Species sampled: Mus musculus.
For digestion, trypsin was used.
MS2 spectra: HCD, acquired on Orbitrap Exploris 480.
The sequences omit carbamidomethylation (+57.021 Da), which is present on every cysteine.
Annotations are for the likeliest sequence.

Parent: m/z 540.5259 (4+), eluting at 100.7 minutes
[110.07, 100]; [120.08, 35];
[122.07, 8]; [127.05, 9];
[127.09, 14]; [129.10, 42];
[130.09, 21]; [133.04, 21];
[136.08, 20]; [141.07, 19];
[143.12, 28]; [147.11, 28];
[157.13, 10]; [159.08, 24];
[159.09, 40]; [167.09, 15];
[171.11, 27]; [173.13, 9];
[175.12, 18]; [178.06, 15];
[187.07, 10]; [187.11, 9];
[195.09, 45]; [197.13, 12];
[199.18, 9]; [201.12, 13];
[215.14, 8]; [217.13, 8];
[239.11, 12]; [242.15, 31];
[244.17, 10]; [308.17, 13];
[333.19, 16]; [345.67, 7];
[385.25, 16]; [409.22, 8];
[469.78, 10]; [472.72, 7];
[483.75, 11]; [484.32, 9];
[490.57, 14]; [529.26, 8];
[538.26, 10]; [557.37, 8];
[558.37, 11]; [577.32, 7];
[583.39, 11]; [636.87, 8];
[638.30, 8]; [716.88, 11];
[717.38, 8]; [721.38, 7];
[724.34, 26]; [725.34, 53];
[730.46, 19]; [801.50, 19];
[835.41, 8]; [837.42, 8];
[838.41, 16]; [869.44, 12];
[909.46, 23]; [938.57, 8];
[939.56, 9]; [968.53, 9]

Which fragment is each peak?
147.11 y1
333.19 y2
577.32 y4
721.38 y11++
195.09 b2
308.17 b3
472.72 b9++
529.26 b10++
490.57 b13+++
129.10 y1-H2O
130.09 y1-NH3
167.09 a2
110.07 imm H
120.08 imm F
159.09 imm W

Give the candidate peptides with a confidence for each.
1. GHLESGHPELFHQLMLWK	firm, 99%

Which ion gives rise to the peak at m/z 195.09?
The annotation at m/z 195.09 is b2, which stands for the first 2 residues (GH), charge 1+.

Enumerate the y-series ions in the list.
y1, y2, y4 and y11.